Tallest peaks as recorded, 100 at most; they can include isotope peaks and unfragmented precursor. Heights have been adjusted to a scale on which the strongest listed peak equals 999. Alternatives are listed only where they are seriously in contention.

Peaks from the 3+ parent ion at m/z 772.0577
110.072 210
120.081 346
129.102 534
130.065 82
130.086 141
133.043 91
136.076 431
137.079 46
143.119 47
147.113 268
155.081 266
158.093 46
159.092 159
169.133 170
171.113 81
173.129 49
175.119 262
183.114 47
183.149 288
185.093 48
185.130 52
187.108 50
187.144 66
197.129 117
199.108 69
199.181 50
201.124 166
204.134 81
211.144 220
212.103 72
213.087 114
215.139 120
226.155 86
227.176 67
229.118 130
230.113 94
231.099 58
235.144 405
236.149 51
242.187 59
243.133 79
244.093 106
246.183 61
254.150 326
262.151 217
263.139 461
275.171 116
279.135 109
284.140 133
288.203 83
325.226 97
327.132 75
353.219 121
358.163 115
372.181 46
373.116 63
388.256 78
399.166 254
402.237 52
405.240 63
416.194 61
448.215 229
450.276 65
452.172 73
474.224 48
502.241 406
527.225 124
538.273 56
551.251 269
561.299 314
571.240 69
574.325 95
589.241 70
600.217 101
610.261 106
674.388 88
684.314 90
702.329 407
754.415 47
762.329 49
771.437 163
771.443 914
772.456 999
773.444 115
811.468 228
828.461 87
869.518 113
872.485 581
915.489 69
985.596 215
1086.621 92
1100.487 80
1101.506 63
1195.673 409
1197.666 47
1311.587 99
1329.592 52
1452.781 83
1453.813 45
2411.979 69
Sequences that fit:
1. KTEDDLPWDQTLTPIIGESR [near certain]
Modifications: none
Monoisotopic mass: 2313.1489 Da
Share of listed intensity explained: 22%
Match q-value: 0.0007
Measured neutral mass: 2313.151 Da
Peak annotations: 158.093: y1-NH3, 159.092: imm. W, 175.119: y1, 262.151: y2, 399.166: internal PWD, 448.215: y4, 474.224: b4, 527.225: internal PWDQ, 561.299: y5, 571.240: b5-H2O, 589.241: b5, 674.388: y6, 684.314: b6-H2O, 702.329: b6, 754.415: y7-NH3, 872.485: y8, 1086.621: y10, 1100.487: b9, 1197.666: y11-NH3, 1311.587: b11-H2O, 1329.592: b11

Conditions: The study's record names Spodoptera frugiperda and Trichoplusia ni. Recorded for this sample: strain: Sf21; material: cells; extract: tryptic peptides, high pH reversed-phase prefractionated; method: MaxQuant Andromeda peak list, HCD FTMS. The sample was digested using trypsin. Peaks come from MaxQuant's processed lists, in which most multiply charged fragments are given as 1+.